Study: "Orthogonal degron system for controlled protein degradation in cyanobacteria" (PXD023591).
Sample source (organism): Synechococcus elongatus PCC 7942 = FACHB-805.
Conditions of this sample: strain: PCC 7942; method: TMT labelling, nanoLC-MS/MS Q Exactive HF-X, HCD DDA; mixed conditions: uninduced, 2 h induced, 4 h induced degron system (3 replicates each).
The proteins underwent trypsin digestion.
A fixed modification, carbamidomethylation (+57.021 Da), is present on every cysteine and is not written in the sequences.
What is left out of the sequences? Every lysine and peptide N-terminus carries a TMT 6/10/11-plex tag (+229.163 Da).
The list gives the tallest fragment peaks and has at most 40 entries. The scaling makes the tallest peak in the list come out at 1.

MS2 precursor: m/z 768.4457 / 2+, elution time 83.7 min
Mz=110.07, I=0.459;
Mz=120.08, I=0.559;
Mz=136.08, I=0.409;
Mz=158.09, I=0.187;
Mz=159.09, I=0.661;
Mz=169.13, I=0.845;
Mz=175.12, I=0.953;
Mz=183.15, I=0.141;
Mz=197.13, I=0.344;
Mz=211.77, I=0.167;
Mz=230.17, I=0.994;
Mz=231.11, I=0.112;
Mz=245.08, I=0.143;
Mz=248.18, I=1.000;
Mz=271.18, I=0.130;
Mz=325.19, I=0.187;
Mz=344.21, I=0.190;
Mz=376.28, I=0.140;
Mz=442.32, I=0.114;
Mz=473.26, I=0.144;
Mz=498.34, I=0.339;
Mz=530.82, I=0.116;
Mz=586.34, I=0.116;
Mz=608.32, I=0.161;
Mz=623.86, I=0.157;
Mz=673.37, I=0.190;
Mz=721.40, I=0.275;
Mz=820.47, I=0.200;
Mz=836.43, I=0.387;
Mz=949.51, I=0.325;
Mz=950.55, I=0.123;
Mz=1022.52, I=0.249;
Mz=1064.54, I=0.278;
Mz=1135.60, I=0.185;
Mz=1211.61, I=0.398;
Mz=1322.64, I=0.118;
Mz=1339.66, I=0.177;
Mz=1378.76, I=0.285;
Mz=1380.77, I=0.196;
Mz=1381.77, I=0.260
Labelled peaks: 175.12 y1; 950.55 y7; 344.21 b1; 586.34 b3; 673.37 b4; 836.43 b5; 1022.52 b6; 1135.60 b7; 158.09 y1-NH3; 271.18 y2-NH3; 136.08 imm(Y); 159.09 imm(W); 230.17 cleaved tag
Likeliest peptide: NLESYWLIIR
Conf.: 0.98
Alternative assignments: -
Monoisotopic mass: 1534.8711 Da
Species: Synechococcus elongatus
Stretches of unproven order: L2-E3